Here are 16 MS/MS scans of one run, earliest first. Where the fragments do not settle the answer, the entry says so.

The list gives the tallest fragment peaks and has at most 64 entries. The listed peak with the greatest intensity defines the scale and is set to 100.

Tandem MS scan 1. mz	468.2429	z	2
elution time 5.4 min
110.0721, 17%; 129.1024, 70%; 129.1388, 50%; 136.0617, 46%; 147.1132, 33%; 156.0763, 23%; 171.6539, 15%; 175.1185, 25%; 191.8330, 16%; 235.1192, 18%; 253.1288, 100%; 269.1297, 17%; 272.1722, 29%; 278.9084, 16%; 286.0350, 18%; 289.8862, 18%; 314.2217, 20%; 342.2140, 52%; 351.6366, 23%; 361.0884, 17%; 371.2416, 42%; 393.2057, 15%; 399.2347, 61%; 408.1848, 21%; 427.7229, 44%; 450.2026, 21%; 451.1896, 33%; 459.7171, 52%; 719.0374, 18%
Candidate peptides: no peptide assigned

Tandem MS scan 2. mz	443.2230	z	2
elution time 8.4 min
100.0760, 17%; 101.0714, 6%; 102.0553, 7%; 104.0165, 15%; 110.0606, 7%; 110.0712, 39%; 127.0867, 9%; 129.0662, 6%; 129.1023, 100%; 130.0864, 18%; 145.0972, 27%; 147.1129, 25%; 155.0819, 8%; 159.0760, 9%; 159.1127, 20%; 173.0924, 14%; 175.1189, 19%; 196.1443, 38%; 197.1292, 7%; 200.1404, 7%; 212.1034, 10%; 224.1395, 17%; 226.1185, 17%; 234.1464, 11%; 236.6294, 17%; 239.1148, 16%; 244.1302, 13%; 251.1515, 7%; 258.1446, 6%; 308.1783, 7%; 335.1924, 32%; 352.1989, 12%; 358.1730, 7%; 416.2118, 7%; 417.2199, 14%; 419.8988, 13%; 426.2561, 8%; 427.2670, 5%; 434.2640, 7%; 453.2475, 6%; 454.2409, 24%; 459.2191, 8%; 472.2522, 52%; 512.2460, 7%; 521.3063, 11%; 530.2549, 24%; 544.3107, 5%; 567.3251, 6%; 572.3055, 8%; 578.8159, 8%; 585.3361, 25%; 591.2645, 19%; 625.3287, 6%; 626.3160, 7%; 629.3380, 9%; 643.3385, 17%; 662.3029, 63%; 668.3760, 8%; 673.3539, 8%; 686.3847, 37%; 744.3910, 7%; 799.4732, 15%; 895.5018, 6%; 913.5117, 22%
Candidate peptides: no peptide assigned
Seems to contain ions of: ATDKNITIHTSK/3 at m/z 443.58, with y1 147.1129; b2 173.0924; y2 234.1464; y3 335.1924; b4 416.2118; y4 472.2522; b5 530.2549; y5 585.3361; b6 643.3385; y6 686.3847; b7 744.3910; y8 913.5117

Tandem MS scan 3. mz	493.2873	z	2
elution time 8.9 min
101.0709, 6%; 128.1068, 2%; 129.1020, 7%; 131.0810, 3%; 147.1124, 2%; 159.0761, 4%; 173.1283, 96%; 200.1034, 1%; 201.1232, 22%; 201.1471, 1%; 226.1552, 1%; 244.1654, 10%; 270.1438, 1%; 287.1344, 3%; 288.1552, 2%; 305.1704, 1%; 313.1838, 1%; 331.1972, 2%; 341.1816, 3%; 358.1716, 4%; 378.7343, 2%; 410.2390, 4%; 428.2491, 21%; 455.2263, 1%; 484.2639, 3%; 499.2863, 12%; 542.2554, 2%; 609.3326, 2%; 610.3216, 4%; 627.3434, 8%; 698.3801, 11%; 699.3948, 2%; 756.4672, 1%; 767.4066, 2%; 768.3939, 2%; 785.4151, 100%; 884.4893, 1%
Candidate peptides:
* SAAPSSKLPK (prob. 0.70)
Annotated peaks: y2 244.1654; y1-H2O 129.1020; b2 159.0761; a2 131.0810; y7^2 378.7343; y1 147.1124; y7 756.4672; y2-H2O 226.1552
Probably co-isolated: TVSAQAPSPK/2 at m/z 493.27, with b2 201.1232; b3 288.1552; y3 331.1972; y4 428.2491; y5 499.2863; y6 627.3434; y7 698.3801; y8 785.4151; y9 884.4893

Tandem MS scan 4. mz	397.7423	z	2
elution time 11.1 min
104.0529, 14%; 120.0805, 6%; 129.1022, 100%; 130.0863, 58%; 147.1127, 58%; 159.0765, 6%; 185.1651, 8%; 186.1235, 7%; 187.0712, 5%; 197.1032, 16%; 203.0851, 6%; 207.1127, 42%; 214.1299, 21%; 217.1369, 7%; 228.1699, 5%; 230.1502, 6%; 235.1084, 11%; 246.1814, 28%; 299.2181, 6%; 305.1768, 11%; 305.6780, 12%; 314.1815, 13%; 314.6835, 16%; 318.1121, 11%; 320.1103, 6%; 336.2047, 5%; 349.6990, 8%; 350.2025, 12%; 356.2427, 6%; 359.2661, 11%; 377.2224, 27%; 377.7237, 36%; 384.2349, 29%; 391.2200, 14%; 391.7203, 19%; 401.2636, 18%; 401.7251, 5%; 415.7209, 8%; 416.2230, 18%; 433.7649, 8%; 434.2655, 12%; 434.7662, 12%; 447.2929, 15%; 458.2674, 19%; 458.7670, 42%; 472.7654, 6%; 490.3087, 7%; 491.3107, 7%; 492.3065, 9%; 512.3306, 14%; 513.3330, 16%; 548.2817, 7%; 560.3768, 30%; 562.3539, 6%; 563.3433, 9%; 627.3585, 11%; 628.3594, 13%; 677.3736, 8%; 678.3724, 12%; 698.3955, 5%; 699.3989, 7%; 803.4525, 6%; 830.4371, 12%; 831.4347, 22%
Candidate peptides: unidentified
Seems to contain ions of: GRIGKDAMIVK/3 at m/z 396.57, with y1 147.1127; b2 214.1299; y2 246.1814; y3 359.2661; b4 384.2349; y4 490.3087; b5 512.3306; b6 627.3585; b7 698.3955

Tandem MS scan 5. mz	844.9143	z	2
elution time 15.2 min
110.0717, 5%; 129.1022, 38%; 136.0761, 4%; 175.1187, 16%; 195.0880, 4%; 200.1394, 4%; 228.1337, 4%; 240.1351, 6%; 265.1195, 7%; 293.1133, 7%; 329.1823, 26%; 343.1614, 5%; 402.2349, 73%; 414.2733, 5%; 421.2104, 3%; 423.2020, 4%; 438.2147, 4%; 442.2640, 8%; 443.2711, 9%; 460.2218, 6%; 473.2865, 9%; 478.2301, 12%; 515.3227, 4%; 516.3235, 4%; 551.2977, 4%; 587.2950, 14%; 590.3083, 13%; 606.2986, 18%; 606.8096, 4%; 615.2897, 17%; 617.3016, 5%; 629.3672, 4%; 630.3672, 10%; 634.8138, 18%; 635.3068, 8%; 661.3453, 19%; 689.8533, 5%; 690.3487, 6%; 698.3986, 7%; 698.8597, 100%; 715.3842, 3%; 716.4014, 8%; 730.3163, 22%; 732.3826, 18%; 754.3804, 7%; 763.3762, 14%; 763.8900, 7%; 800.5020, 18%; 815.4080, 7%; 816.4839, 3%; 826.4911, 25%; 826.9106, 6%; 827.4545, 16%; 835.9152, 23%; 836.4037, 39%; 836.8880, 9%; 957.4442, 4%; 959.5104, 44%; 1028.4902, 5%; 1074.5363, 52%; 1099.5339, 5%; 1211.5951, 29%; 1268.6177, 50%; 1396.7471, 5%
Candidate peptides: no peptide assigned

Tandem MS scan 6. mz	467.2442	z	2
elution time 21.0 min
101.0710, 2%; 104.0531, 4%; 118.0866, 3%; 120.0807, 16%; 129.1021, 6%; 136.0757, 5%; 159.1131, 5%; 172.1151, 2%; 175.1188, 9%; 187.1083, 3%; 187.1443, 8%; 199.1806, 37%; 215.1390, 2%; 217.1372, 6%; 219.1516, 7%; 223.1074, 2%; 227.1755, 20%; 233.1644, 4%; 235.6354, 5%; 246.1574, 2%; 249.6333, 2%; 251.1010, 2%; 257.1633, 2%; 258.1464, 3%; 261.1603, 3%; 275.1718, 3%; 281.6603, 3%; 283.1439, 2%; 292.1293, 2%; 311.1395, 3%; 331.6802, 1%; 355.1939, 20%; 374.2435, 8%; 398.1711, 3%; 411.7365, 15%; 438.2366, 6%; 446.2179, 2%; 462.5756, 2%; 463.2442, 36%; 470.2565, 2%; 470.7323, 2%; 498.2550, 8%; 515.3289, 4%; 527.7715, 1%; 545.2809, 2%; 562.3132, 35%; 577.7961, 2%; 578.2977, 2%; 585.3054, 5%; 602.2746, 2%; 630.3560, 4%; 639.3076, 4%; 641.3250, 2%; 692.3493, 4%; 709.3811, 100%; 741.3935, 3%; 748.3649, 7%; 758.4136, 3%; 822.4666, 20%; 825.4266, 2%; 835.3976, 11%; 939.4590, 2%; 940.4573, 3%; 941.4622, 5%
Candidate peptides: no confident match

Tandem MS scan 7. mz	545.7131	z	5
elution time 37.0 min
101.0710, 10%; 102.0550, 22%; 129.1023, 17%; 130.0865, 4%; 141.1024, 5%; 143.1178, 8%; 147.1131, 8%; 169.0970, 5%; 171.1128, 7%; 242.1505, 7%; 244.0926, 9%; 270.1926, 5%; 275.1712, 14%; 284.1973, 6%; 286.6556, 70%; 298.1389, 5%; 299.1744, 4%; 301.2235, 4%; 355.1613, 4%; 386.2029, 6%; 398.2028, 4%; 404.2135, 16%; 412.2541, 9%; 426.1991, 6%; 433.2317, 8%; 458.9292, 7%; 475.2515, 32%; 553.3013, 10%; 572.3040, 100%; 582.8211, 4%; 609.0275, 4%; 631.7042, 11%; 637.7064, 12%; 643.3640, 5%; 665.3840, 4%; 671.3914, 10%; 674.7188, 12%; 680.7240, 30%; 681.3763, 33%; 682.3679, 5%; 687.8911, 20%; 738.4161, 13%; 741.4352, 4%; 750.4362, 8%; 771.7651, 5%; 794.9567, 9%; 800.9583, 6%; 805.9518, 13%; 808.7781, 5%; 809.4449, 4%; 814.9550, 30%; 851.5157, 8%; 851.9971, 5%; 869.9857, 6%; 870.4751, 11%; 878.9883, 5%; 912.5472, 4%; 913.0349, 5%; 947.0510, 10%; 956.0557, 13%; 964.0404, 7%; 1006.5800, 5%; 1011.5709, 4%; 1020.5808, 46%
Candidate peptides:
* LGIQPTKLLKEFRVEASELPAEGAK (prob. 0.90)
Molecular formula: C123H206N32O37; Monoisotopic mass: 2723.5222 Da; Backbone bonds with an ion: 11 of 24
Annotated peaks: y6 572.3040; y6^2 286.6556; b18^2 1020.5808; y5 475.2515; b18^3 680.7240; imm E 102.0550; y1-H2O 129.1023; y4 404.2135; y3 275.1712; b17^2 956.0557; b17^3 637.7064; b17-H2O^2 947.0510; imm Q 101.0710; b4 412.2541; a2 143.1178; y1 147.1131; b2 171.1128; int. IQ 242.1505; y4-H2O 386.2029; b3 284.1973; int. PAEGA 426.1991; y21^3 771.7651; int. PA-CO 141.1024; int. PA 169.0970; int. PAE 298.1389; y1-NH3 130.0865; b16^2 912.5472; int. PAEG 355.1613; b18-H2O^2 1011.5709

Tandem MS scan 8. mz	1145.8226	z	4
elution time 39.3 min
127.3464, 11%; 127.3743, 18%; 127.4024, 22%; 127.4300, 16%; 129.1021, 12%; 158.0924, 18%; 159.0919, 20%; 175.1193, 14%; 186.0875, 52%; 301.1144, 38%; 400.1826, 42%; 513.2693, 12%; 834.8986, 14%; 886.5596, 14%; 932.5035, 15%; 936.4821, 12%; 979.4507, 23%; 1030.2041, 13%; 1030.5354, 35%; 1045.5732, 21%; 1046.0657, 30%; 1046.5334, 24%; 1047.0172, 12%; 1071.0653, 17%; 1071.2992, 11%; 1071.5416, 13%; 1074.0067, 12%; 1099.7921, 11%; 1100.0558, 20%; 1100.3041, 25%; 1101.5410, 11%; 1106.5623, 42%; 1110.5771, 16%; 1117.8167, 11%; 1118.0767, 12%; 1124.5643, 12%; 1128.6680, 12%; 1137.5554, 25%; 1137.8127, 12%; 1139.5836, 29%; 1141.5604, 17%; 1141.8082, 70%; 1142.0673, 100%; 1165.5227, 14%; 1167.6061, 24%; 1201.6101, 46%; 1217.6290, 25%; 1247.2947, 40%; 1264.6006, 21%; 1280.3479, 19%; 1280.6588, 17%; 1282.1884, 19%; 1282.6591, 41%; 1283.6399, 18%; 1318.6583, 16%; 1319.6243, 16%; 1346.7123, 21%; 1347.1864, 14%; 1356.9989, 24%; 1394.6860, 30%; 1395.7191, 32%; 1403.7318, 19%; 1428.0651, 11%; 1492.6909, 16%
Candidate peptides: no peptide assigned

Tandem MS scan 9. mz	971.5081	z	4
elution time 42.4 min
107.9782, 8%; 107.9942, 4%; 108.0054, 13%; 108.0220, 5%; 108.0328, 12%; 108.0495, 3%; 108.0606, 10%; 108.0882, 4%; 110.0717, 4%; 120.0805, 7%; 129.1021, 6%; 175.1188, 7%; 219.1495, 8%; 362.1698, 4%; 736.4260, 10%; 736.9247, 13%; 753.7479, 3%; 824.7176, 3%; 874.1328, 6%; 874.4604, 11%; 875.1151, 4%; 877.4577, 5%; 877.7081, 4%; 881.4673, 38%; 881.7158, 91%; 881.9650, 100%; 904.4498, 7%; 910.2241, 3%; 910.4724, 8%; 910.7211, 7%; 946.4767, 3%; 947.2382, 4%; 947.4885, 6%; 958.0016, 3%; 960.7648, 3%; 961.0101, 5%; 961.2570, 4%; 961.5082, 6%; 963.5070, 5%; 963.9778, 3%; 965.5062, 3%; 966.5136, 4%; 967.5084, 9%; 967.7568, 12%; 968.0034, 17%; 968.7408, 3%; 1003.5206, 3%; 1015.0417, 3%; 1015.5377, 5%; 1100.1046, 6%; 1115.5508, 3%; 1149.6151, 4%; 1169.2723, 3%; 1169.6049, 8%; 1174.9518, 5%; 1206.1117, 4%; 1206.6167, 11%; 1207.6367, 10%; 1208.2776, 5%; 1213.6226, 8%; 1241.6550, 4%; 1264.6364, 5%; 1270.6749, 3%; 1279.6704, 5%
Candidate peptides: not identified

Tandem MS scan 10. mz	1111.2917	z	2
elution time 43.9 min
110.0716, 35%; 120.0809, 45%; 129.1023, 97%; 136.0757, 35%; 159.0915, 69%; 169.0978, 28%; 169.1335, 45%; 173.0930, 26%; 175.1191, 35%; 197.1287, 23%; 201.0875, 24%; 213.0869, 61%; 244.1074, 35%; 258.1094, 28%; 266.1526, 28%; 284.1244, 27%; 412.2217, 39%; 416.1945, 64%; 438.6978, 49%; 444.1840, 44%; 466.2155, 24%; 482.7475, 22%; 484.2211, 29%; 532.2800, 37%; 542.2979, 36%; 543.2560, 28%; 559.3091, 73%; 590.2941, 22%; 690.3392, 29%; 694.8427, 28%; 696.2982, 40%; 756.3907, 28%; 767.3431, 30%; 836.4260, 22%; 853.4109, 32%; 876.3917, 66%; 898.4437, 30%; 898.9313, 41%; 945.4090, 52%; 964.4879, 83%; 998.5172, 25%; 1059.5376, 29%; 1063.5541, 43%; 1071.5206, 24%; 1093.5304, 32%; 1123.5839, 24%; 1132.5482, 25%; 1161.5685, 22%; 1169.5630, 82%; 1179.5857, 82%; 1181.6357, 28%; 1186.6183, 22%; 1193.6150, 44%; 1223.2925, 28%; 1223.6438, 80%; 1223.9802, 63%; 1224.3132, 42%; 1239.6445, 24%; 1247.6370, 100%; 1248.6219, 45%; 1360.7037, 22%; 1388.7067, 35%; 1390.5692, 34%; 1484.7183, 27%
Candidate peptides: unidentified

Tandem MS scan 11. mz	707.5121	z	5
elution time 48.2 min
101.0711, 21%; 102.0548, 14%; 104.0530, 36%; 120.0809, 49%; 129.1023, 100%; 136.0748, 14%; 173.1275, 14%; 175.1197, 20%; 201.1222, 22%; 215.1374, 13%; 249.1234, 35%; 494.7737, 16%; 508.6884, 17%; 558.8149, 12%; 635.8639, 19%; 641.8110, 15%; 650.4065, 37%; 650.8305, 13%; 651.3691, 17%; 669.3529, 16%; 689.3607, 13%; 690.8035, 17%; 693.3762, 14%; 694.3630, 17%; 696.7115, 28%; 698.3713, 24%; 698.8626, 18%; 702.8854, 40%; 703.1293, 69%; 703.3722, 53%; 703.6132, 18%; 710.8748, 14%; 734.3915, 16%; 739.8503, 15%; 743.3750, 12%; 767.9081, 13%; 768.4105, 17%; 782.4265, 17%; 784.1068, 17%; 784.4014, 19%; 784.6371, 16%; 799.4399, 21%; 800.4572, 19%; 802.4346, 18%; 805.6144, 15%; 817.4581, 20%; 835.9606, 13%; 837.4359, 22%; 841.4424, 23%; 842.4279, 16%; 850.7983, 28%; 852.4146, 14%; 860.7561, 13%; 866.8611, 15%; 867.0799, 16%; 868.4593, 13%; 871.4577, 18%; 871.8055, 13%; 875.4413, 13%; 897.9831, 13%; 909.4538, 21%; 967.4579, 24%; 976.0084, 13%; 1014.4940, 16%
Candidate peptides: unknown

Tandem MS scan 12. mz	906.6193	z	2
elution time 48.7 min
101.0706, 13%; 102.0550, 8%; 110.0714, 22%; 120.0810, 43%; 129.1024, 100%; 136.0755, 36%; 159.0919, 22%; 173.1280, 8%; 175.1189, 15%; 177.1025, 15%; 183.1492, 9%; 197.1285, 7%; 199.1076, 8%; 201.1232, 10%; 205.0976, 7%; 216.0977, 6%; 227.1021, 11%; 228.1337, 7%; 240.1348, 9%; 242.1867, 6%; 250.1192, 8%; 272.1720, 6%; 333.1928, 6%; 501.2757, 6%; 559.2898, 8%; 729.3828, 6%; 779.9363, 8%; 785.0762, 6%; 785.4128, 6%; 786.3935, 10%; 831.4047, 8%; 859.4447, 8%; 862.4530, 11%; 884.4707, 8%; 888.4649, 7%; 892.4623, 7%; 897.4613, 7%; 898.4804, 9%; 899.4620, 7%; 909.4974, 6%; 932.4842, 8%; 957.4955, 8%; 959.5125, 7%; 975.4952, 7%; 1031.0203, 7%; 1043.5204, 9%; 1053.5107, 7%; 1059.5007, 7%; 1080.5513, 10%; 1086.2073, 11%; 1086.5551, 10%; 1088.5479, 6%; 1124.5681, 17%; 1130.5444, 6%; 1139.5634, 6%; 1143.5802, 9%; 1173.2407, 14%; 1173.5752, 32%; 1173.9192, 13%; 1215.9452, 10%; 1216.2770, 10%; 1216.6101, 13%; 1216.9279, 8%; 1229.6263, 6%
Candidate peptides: none found

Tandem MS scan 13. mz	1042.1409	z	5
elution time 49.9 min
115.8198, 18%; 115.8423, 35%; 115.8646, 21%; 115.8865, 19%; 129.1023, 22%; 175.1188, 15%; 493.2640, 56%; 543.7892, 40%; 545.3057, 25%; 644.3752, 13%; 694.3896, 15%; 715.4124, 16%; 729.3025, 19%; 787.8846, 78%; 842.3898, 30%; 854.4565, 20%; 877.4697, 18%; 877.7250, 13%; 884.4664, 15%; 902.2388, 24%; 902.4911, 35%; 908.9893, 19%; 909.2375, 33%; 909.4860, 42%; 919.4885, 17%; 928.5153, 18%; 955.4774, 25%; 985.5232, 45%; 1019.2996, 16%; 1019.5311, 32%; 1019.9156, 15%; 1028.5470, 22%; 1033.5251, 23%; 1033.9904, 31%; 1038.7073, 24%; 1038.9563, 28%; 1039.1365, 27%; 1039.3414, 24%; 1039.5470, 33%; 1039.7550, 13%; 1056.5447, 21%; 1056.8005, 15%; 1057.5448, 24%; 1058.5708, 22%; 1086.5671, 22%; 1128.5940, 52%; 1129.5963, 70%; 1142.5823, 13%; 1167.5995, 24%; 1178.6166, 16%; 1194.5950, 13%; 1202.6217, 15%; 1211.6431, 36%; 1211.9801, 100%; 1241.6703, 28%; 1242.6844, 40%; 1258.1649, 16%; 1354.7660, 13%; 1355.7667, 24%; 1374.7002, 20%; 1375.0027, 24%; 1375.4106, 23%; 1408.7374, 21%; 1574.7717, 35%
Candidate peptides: no peptide assigned
Seems to contain ions of: SPETDAQLIAENVAVQLER/2 at m/z 1042.04, with y1 175.1188; y4 545.3057; y5 644.3752; y6 715.4124; b7 729.3025; b8 842.3898; y8 928.5153; b9 955.4774; y10 1128.5940; y12 1354.7660

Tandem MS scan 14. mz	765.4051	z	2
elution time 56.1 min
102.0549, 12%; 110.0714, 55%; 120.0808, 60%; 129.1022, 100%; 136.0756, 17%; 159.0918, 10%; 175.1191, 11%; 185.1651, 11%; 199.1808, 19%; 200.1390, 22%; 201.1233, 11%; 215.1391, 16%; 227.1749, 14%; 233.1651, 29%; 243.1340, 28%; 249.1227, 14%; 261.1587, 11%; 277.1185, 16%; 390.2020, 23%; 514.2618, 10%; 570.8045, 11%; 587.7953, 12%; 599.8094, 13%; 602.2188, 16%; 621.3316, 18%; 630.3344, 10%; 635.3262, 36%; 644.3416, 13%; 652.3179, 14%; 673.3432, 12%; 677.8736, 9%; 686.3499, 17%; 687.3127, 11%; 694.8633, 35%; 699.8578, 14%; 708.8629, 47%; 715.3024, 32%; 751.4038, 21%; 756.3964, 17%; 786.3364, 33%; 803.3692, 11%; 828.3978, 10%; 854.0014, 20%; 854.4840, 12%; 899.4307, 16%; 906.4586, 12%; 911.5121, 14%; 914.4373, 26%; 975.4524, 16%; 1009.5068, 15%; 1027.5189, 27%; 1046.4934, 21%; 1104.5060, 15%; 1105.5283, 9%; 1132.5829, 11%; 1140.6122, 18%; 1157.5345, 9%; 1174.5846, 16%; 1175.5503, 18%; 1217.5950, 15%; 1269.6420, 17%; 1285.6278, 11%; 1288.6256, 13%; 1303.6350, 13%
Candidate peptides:
* SRK[+42.0106]CIM[+15.9949]HIIENK (prob. 0.25)
Annotated peaks: y1-H2O 129.1022; imm H 110.0714; b10^2 635.3262; b8 1027.5189; b7 914.4373; y3 390.2020; b9 1140.6122; parent-H2O^2 756.3964; b10 1269.6420; b8-H2O 1009.5068; imm E 102.0549; y2 261.1587; b9^2 570.8045; b5 630.3344; b8^2 514.2618

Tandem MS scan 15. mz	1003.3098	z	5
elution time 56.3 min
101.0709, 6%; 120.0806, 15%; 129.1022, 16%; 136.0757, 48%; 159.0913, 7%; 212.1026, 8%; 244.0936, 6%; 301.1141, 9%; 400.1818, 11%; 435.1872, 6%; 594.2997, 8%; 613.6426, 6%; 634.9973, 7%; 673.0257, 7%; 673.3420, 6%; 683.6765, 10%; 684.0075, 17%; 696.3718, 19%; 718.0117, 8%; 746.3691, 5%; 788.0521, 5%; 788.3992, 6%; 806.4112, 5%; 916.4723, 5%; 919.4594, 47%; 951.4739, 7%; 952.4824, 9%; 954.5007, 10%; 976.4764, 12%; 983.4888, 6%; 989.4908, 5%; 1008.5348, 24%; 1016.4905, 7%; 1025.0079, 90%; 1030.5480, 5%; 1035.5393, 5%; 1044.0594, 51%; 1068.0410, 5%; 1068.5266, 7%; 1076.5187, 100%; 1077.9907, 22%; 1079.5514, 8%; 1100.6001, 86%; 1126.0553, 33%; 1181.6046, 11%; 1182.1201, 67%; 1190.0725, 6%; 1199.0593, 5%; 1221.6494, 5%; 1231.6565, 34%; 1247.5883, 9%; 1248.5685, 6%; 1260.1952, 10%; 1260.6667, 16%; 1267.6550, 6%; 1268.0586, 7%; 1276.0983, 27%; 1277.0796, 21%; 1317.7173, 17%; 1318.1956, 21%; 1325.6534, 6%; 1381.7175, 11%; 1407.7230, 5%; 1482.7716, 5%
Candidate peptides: unknown

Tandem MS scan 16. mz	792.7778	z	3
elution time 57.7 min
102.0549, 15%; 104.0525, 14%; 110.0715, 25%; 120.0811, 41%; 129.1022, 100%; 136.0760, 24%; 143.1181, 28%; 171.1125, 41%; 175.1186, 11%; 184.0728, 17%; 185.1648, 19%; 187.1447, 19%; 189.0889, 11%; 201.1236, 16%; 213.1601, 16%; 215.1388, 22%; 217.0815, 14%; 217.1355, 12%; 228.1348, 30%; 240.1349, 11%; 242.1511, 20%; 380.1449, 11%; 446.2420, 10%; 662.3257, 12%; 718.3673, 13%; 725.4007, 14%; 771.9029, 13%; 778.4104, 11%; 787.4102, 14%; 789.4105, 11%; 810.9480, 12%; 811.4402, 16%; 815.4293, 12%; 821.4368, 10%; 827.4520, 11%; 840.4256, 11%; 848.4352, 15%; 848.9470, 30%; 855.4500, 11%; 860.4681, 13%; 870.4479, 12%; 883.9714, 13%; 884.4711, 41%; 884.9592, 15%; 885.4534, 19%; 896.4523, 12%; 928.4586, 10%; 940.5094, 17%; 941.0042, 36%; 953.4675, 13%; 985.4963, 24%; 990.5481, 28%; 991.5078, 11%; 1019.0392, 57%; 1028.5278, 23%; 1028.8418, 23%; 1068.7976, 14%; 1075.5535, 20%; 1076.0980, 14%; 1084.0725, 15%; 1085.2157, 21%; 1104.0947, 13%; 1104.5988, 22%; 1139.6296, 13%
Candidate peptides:
* VAGLGVLAFLIGWMIWRSGSSR (prob. 0.85)
Molecular formula: C111H174N30O26S; Monoisotopic mass: 2375.2936 Da; Backbone bonds with an ion: 7 of 21
Annotated peaks: imm F 120.0811; b2 171.1125; y16^2+i 941.0042; b3 228.1348; a2 143.1181; y16^2 940.5094; y14^2 848.4352; imm M 104.0525; y12^2 718.3673; y15^2 883.9714; y1 175.1186

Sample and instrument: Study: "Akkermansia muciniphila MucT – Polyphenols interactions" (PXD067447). Source organism: Akkermansia muciniphila ATCC BAA-835. Experimental condition: strain: MucT (ATCC BAA-835); material: cells; medium: basal medium; treatment: vehicle control; time: 21 h. Digested with trypsin. Acquisition: HCD on Orbitrap Exploris 480.